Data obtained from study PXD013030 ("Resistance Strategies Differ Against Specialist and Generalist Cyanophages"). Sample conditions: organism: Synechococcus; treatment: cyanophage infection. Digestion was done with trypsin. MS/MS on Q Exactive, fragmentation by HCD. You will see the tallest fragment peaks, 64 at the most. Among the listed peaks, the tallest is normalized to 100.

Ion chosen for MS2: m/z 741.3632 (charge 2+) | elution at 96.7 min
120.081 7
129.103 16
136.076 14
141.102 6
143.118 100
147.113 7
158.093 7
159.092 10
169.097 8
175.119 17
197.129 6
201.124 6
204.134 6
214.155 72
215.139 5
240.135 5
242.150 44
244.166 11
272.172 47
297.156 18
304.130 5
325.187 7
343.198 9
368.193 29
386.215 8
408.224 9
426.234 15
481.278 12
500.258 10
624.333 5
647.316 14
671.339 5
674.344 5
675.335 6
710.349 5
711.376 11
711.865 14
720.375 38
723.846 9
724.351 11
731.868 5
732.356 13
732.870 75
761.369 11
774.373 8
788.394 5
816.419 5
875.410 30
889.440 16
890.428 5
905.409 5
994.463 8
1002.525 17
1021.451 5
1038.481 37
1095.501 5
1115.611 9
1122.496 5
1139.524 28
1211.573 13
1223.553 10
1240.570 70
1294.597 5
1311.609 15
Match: (cam)-LATTYNNFNNPR
Reliability: fair
Precursor neutral mass: 1480.712 Da
Labelled peaks: y1 at 175.119, y2 at 272.172, y3 at 386.215, y4 at 500.258, y6 at 761.369, y7 at 875.410, y8 at 1038.481, y9 at 1139.524, y10 at 1240.570, y11 at 1311.609, b2 at 242.150, b3 at 343.198, y1-NH3 at 158.093, y8-NH3 at 1021.451, y9-NH3 at 1122.496, y10-NH3 at 1223.553, b3-H2O at 325.187, b4-H2O at 426.234, a1 at 143.118, a2 at 214.155, prec-H2O++ at 732.356, imm(F) at 120.081, imm(Y) at 136.076